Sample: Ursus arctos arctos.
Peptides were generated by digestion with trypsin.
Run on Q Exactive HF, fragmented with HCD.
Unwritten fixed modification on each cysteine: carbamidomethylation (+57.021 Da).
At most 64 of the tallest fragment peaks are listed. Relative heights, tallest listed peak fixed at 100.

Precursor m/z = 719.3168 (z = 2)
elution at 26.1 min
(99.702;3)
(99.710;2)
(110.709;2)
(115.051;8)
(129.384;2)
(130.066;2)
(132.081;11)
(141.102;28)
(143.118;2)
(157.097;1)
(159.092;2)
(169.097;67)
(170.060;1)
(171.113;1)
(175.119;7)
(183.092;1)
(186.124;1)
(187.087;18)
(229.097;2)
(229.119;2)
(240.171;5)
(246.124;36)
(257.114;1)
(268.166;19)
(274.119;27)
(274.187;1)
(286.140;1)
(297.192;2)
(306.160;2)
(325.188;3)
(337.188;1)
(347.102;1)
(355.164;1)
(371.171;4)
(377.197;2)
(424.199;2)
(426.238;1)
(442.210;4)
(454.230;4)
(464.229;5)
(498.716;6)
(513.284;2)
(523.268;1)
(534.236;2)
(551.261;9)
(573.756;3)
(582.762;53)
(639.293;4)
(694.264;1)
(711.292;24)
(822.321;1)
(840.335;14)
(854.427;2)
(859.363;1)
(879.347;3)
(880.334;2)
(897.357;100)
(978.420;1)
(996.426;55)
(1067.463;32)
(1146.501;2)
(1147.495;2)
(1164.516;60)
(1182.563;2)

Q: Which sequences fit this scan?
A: SWPAVGECSSAMR 99%

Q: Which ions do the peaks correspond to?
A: 175.119 -> y1, 306.160 -> y2, 377.197 -> y3, 464.229 -> y4, 551.261 -> y5, 711.292 -> y6, 840.335 -> y7, 897.357 -> y8, 996.426 -> y9, 498.716 -> y9²⁺, 1067.463 -> y10, 534.236 -> y10²⁺, 1164.516 -> y11, 582.762 -> y11²⁺, 274.119 -> b2, 371.171 -> b3, 442.210 -> b4, 694.264 -> y6-NH3, 822.321 -> y7-H2O, 879.347 -> y8-H2O, 880.334 -> y8-NH3, 978.420 -> y9-H2O, 1146.501 -> y11-H2O, 1147.495 -> y11-NH3, 573.756 -> y11-H2O²⁺, 424.199 -> b4-H2O, 523.268 -> b5-H2O, 246.124 -> a2, 141.102 -> PA-CO internal, 143.118 -> AV-CO internal, 157.097 -> VG internal, 169.097 -> PA internal, 171.113 -> AV internal, 268.166 -> PAV internal, 286.140 -> VGE internal, 325.188 -> PAVG internal, 347.102 -> GEC internal, 454.230 -> PAVGE internal, 159.092 -> imm W

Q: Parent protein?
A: Hemopexin (HPX, A0A452SJY2, Ursus americanus), residues 183 to 195; it is shared, with other genes numbering 1.